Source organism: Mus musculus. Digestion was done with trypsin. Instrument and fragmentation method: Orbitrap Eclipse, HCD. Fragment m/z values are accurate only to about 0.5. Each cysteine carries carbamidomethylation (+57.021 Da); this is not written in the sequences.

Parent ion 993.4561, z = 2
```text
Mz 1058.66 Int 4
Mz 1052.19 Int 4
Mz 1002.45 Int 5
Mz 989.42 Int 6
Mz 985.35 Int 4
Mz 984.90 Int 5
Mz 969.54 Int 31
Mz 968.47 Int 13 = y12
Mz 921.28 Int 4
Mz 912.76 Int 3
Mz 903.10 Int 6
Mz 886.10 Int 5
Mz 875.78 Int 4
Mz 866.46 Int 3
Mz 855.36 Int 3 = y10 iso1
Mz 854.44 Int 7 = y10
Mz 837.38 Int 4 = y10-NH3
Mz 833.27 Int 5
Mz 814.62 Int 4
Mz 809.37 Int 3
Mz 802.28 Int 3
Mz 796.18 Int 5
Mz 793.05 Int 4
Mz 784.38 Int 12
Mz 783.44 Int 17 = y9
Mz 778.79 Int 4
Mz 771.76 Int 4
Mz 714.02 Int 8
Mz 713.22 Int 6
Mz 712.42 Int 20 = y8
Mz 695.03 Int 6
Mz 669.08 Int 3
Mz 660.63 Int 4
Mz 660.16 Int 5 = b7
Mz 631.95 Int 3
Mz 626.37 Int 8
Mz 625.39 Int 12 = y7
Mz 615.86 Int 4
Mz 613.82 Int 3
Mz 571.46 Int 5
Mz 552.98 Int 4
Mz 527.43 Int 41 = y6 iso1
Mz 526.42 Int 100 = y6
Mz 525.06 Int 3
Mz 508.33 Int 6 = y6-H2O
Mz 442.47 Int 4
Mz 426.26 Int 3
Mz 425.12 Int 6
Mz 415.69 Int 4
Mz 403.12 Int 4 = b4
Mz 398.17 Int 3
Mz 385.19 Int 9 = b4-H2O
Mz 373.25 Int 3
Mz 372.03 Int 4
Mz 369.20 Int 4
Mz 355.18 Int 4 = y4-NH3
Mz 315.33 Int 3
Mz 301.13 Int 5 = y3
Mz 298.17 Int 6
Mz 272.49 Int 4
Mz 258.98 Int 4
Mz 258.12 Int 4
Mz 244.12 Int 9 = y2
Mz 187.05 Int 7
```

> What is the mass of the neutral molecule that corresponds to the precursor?
1984.898 Da [(m/z − 1.00728) × 2].

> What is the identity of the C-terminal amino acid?
K, that is, lysine.

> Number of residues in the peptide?
Number of residues: 23.

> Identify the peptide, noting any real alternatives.
SEGEGEAATADGGAASVPGAGPK
Match confidence: 99%
Not ruled out: -

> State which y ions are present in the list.
y2, y3, y6, y7, y8, y9, y10 and y12.